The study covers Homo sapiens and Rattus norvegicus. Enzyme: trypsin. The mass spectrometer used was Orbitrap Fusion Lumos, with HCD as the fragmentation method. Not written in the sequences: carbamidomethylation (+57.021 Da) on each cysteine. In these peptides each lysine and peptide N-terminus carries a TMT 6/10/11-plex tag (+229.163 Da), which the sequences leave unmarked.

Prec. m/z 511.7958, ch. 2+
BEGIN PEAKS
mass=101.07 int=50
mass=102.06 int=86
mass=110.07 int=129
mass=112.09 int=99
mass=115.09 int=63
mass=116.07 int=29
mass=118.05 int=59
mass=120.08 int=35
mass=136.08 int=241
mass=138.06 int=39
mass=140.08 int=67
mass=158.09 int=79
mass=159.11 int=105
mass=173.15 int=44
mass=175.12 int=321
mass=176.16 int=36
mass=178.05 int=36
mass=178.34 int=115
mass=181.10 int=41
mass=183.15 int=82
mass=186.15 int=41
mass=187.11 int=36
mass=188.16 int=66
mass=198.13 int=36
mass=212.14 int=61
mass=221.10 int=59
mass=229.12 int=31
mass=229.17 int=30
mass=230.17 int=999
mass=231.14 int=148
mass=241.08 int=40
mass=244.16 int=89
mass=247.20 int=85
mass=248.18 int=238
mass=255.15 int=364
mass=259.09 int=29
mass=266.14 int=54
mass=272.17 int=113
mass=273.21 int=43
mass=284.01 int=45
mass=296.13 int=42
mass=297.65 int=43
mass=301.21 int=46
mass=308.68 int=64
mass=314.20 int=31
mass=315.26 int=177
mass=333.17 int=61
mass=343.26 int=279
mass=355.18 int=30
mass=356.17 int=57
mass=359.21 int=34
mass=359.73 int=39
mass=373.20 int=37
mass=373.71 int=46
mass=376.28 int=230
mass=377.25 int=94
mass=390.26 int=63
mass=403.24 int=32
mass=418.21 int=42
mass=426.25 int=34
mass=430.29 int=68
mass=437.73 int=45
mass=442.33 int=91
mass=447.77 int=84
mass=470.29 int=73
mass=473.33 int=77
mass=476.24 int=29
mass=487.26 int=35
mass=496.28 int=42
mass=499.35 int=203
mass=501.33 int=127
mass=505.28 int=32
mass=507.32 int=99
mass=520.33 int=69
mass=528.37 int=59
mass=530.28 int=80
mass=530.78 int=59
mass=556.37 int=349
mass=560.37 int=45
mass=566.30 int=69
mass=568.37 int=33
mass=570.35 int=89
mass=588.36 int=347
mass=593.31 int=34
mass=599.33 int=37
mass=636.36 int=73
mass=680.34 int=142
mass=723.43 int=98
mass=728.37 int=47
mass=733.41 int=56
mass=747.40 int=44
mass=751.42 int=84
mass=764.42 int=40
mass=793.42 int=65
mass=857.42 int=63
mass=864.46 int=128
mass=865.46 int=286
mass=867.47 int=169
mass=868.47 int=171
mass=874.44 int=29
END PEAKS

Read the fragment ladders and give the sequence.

Since the precursor at m/z 511.7958 has charge 2+, its neutral mass is 1021.577 Da.

y-ion series, C-terminus onward, starting at 19.018 (water plus a proton):
y1 175.12: +156.10 = R
y2 272.17: +97.05 = P
y? 593.31: +321.14 = a gap (residues unknown)
y? 680.34: +87.03 = S
From: last y ion; to: whole peptide (MH+); difference: 342.24 = L/I with the terminal +229.16

b ions in order from the N-terminus, measured from a proton (1.007):
b1 343.26: +342.25 = L/I with the terminal +229.16
b2 430.29: +87.03 = S
b3 501.33: +71.04 = A
b4 588.36: +87.03 = S
b5 751.42: +163.06 = Y
Mass difference, last b ion to MH+ minus H2O: 253.15 = a gap that could be P + R

The peptide that matches is ISASYPR, with a calculated mass of 1021.576 Da. The ladders do not distinguish L from I.

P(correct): 98%
What each peak is:
112.09,imm R-NH3
136.08,imm Y
158.09,y1-NH3
175.12,y1
230.17,cleaved tag
255.15,y2-NH3
272.17,y2
315.26,a1
343.26,b1
418.21,y3-NH3
430.29,b2
473.33,a3
501.33,b3
560.37,a4
570.35,b4-H2O
588.36,b4
593.31,y5
680.34,y6
723.43,a5
733.41,b5-H2O
751.42,b5